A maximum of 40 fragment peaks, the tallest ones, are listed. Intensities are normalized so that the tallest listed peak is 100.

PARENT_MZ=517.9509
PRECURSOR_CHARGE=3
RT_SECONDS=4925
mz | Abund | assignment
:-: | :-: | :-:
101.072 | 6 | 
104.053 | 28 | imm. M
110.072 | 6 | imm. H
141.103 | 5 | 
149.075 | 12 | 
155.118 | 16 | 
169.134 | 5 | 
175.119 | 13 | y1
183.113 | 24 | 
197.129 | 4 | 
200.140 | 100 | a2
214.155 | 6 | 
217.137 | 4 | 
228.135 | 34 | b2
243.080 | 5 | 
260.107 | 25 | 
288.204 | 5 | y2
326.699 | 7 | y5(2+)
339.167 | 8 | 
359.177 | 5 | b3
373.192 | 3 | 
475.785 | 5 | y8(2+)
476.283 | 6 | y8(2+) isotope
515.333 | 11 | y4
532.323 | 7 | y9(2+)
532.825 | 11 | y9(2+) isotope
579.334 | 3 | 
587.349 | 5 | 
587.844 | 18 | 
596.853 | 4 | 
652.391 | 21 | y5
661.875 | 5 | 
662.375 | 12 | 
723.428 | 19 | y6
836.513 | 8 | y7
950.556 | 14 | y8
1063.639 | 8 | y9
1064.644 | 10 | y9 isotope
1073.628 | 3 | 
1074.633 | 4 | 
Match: NLMQ(+0.98)LNLAHNILR as its M+1 isotope
P(correct): 75%
Also possible: N(+0.98)LMQ(+0.98)LNLAHNILR [15%]
Source protein: Prolargin (PRELP, P51888)
Organism: Homo sapiens

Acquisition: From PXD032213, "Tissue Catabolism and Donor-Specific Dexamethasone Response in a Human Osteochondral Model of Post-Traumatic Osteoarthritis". Sample species: Homo sapiens. Sample conditions: material: articular cartilage; clinical group: normal (Collins grade 0-1); treatment: no treatment; time: 21 days culture; medium: low-glucose phenol red-free DMEM. Protein cleavage by trypsin. The instrument was Q Exactive HF-X, and the fragmentation method was HCD.